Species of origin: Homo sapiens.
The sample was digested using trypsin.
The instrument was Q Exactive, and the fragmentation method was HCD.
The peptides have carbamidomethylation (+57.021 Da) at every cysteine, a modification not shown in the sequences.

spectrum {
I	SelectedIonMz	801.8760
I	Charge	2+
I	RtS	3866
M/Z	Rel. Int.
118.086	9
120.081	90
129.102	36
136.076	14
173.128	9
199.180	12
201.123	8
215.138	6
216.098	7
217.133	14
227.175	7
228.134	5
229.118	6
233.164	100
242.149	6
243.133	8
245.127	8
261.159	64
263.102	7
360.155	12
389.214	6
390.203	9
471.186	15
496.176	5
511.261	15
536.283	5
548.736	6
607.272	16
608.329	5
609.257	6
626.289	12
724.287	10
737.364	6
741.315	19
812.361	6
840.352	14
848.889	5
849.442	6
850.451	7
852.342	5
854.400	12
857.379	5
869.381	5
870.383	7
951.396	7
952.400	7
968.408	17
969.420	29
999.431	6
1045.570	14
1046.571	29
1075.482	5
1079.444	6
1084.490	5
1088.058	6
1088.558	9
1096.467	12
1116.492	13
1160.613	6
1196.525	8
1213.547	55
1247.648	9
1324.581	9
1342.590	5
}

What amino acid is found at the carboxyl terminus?
V = valine.

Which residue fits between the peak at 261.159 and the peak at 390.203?
For a gap of 129.044, the match is glutamate (E), with residue mass 129.043.

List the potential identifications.
* FLEPFDIDDHQQV | 0.99

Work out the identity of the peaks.
mz,ion
118.086,y1
120.081,F immonium
215.138,internal LE-CO
217.133,internal PF-CO
228.134,y2-H2O
229.118,y2-NH3
233.164,a2
243.133,internal LE
245.127,internal PF
261.159,b2
263.102,internal FD
360.155,internal PFD
390.203,b3
496.176,internal DDHQ
511.261,y4
607.272,y10²⁺
609.257,y5-NH3
626.289,y5
724.287,y6-NH3
741.315,y6
854.400,y7
952.400,y8-NH3
969.420,y8
1116.492,y9
1196.525,y10-NH3
1213.547,y10
1324.581,y11-H2O
1342.590,y11

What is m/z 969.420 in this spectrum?
At m/z 969.420 the ion is y8, which denotes the last 8 residues (DIDDHQQV), charge 1+.

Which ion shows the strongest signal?
Peak m/z 233.164 -> a2: the first 2 residues (FL), charge 1+, minus CO.

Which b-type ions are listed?
b2 and b3.

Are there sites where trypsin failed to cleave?
None.